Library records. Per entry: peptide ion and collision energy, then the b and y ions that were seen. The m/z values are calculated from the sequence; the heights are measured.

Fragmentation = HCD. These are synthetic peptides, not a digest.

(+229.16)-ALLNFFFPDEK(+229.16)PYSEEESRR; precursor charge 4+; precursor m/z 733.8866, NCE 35
<peaks>
175.119;0.27 y1
209.630;0.04 y3++
274.151;0.03 y4++
301.207;0.08 b1
338.672;0.04 y5++
414.291;0.20 b2
418.252;0.03 y3
503.933;0.04 y10+++
527.375;0.25 b3
546.948;0.20 y11+++
547.295;0.18 y4
576.768;0.07 y9++
585.290;0.01 y12+++
617.641;0.42 y13+++
641.418;1.00 b4
666.664;0.14 y14+++
676.337;0.03 y5
715.687;0.03 y15+++
755.397;0.07 y10++
788.487;0.82 b5
819.918;0.30 y11++
840.418;0.03 y18+++
877.431;0.08 y12++
891.006;0.01 b11++
892.412;0.01 y7
920.142;0.04 b19+++
925.958;0.86 y13++
935.555;0.38 b6
999.492;0.25 y14++
1073.026;0.08 y15++
1082.624;0.10 b7
1146.560;0.03 y16++
1152.528;0.07 y9
1203.582;0.01 y17++
1294.703;0.03 b9
</peaks>

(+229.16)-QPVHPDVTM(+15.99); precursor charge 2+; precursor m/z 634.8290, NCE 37
<peaks>
166.053;0.10 y1
267.101;0.19 y2
346.208;0.27 b4++
358.229;0.44 b1
366.169;0.02 y3
394.734;0.02 b5++
452.248;1.00 b6++
455.282;0.10 b2
501.782;0.15 b7++
552.306;0.04 b8++
554.350;0.81 b3
578.249;0.13 y5
691.409;0.72 b4
715.308;0.01 y6
903.489;0.08 b6
911.429;0.02 y8
1002.557;0.02 b7
</peaks>

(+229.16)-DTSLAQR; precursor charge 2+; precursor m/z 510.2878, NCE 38
<peaks>
175.119;1.00 y1
303.178;0.06 y2
345.197;0.36 b1
374.215;0.10 y3
446.245;0.12 b2
487.299;0.07 y4
533.277;0.62 b3
574.331;0.11 y5
646.361;0.93 b4
675.378;0.76 y6
717.398;0.76 b5
845.457;0.27 b6
</peaks>

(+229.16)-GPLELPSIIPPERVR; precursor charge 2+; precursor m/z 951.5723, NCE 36
<peaks>
175.119;0.16 y1
274.187;0.07 y2
287.192;0.22 b1
384.244;0.03 b2
430.288;0.14 y3
497.328;0.17 b3
559.331;0.01 y4
582.348;0.04 y10++
626.371;1.00 b4
638.890;0.05 y11++
656.384;0.03 y5
739.455;0.54 b5
753.437;0.36 y6
808.480;0.09 y14++
814.982;0.07 b13++
836.508;0.02 b6
864.516;0.06 b14++
866.521;0.07 y7
923.540;0.13 b7
979.605;0.03 y8
1036.624;0.21 b8
1066.637;0.03 y9
1149.708;0.34 b9
1163.690;0.44 y10
1276.774;0.18 y11
1405.816;0.03 y12
1472.856;0.02 b12
1615.953;0.02 y14
1728.026;0.05 b14
</peaks>

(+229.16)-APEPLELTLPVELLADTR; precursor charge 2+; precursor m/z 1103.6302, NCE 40
<peaks>
175.119;0.13 y1
276.167;1.00 y2
301.207;0.54 b1
391.194;0.03 y3
398.260;0.06 b2
462.231;0.03 y4
527.303;0.30 b3
575.315;0.03 y5
624.355;0.03 b4
688.399;0.13 y6
737.440;0.09 b5
817.441;0.03 y7
866.482;0.20 b6
916.510;0.02 y8
953.530;0.01 y17++
979.566;0.08 b7
1013.563;0.33 y9
1080.614;0.12 b8
1126.647;0.10 y10
1193.698;0.08 b9
1227.694;0.13 y11
1340.778;0.14 y12
1469.821;0.08 y13
1582.905;0.03 y14
1679.958;0.18 y15
1809.000;0.02 y16
1906.053;0.13 y17
</peaks>

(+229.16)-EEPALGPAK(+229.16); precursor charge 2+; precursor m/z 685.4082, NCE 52
<peaks>
359.213;1.00 b1
376.276;0.36 y1
447.313;0.07 y2
488.255;0.41 b2
544.366;0.14 y3
585.308;0.23 b3
601.387;0.16 y4
656.345;0.15 b4
714.471;0.03 y5
769.429;0.03 b5
785.508;0.01 y6
826.451;0.01 b6
</peaks>

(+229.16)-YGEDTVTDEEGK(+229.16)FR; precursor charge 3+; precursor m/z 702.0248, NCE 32
<peaks>
175.119;0.13 y1
322.187;0.04 y2
368.737;0.26 y4++
393.234;0.11 b1
433.258;0.28 y5++
497.780;1.00 y6++
555.293;0.04 y7++
579.298;0.11 b3
605.817;0.09 y8++
655.351;0.04 y9++
694.325;0.36 b4
705.875;0.46 y10++
736.467;0.06 y4
763.388;0.14 y11++
795.372;0.15 b5
856.420;0.14 y13++
891.944;0.08 b12++
894.441;0.09 b6
965.478;0.17 b13++
994.552;0.04 y6
995.488;0.04 b7
1110.515;0.26 b8
1210.627;0.05 y8
1239.558;0.05 b9
</peaks>

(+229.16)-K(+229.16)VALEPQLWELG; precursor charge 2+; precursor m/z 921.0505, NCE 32
<peaks>
189.123;0.02 y2
318.166;0.01 y3
504.245;0.02 y4
548.860;0.11 b6++
587.428;0.06 b1
612.889;1.00 b7++
669.431;0.78 b8++
686.497;0.04 b2
757.534;0.04 b3
762.471;0.13 b9++
826.992;0.27 b10++
842.441;0.01 y7
870.618;0.06 b4
883.534;0.03 b11++
999.660;0.22 b5
1224.772;0.05 b7
1337.856;0.04 b8
</peaks>

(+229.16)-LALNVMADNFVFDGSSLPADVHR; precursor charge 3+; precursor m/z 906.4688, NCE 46
<peaks>
175.119;0.26 y1
312.178;0.06 y2
343.254;0.18 b1
411.246;0.29 y3
414.291;0.32 b2
526.273;0.03 y4
527.375;0.28 b3
597.310;0.02 y5
641.418;1.00 b4
694.363;0.15 y6
740.487;0.56 b5
807.447;0.03 y7
871.527;0.14 b6
894.479;0.03 y8
942.564;0.04 b7
981.511;0.02 y9
1038.533;0.08 y10
1057.591;0.10 b8
1153.560;0.03 y11
1171.634;0.05 b9
1300.628;0.03 y12
</peaks>

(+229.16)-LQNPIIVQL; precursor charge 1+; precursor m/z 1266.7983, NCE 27
<peaks>
260.160;0.01 y2
343.254;0.06 b1
471.313;0.16 b2
585.356;0.50 b3
682.450;0.12 y6
795.493;0.52 b5
796.493;0.03 y7
908.577;1.00 b6
924.551;0.02 y8
1007.645;0.91 b7
1135.704;0.41 b8
</peaks>

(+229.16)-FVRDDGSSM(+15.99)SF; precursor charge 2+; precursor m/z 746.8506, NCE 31
<peaks>
166.086;0.19 y1
253.118;0.24 y2
377.239;0.10 b1
431.735;1.00 b5++
476.307;0.10 b2
503.761;0.10 b7++
547.277;0.24 b8++
620.795;0.29 b9++
664.311;0.19 b10++
862.462;0.24 b5
1006.516;0.05 b7
1093.548;0.14 b8
</peaks>

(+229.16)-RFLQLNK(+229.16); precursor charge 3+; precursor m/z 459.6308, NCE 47
<peaks>
193.639;0.83 b1++
267.173;0.24 b2++
323.716;0.18 b3++
376.276;0.89 y1
386.271;0.45 b1
387.745;0.53 b4++
444.287;0.05 b5++
490.319;1.00 y2
533.340;0.13 b2
603.403;0.34 y3
646.424;0.39 b3
731.461;0.09 y4
774.482;0.18 b4
887.566;0.04 b5
1001.609;0.06 b6
</peaks>

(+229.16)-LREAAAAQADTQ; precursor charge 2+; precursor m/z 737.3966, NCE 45
<peaks>
147.076;1.00 y1
248.124;0.42 y2
343.254;0.21 b1
421.258;0.54 b6++
456.777;0.39 b7++
499.355;0.14 b2
520.806;0.54 b8++
556.325;0.06 b9++
613.838;0.21 b10++
628.398;0.10 b3
699.435;0.11 b4
770.472;0.30 b5
841.509;0.45 b6
912.546;0.40 b7
1040.605;0.14 b8
1111.642;0.03 b9
1226.669;0.15 b10
</peaks>

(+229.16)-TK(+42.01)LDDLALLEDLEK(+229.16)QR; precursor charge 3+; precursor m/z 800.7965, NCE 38
<peaks>
175.119;0.29 y1
303.178;0.06 y2
307.707;0.04 b3++
330.721;0.21 y3++
331.218;0.16 b1
365.221;0.03 b4++
395.243;0.03 y4++
422.734;0.17 b5++
451.785;1.00 y5++
479.276;0.13 b6++
501.323;0.22 b2
509.298;0.24 y6++
514.795;0.16 b7++
571.337;0.03 b8++
573.819;0.07 y7++
614.407;0.14 b3
627.879;0.01 b9++
630.361;0.13 y8++
660.435;0.08 y3
686.904;0.14 y9++
722.422;0.10 y10++
729.434;0.25 b4
778.964;0.34 y11++
789.478;0.09 y4
836.478;0.20 y12++
844.461;0.70 b5
893.991;0.08 y13++
902.562;0.12 y5
950.533;0.08 y14++
1017.589;0.12 y6
1028.583;0.42 b7
1035.586;0.10 y15++
1049.606;0.04 b14++
1113.635;0.20 b15++
1141.667;0.18 b8
1146.632;0.20 y7
1259.716;0.16 y8
1372.800;0.08 y9
1383.793;0.03 b10
1443.837;0.06 y10
1498.820;0.10 b11
1671.948;0.02 y12
</peaks>